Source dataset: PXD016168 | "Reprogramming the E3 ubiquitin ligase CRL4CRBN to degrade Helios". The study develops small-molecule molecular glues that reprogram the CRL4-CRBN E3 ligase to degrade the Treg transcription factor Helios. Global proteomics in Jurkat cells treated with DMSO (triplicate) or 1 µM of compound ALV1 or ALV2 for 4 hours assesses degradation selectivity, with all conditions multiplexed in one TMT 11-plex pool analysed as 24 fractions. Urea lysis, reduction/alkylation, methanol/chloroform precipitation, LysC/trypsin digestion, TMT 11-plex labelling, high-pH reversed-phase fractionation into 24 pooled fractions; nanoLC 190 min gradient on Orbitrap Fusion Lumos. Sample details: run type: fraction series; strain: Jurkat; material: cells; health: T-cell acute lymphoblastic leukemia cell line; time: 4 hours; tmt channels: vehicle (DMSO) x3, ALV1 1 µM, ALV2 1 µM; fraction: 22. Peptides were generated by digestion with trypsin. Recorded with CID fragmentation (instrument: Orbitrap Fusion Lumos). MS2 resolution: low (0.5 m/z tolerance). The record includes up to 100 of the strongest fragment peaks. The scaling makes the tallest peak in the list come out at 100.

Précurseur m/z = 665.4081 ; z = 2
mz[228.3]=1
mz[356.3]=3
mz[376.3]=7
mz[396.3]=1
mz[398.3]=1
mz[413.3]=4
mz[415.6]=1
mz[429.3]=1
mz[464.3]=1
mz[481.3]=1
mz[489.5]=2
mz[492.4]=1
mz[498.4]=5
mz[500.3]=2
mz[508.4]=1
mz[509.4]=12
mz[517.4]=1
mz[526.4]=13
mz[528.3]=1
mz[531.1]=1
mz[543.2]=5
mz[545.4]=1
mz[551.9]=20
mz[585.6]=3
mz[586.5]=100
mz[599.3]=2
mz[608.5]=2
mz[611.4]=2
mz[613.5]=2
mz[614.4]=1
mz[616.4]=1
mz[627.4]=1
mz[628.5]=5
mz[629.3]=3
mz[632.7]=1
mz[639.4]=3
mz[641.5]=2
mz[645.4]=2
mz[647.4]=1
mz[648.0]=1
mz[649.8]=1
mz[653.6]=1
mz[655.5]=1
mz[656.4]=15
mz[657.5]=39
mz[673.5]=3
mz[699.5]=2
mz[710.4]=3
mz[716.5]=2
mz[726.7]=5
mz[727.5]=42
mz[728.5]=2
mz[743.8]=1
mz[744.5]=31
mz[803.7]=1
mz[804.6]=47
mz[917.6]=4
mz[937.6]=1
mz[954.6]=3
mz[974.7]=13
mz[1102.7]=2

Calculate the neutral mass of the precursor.
1328.802 Da, obtained as 2 × (m/z − 1.00728).

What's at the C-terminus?
K (lysine).

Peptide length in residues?
It has 10 residues.

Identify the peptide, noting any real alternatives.
NIQGLFAPLK[+229.1629] (high, 99%)

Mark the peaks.
356.3 b3, 376.3 y1, 413.3 b4, 498.4 a5, 509.4 b5-NH3, 526.4 b5, 551.9 y8++, 586.5 y3, 645.4 a6, 657.5 y4, 673.5 b6, 716.5 a7, 727.5 b7-NH3, 728.5 b7-NH3 M+1, 744.5 b7, 804.6 y5, 917.6 y6, 954.6 b9, 974.7 y7, 1102.7 y8

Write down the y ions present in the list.
y1, y3, y4, y5, y6, y7 and y8.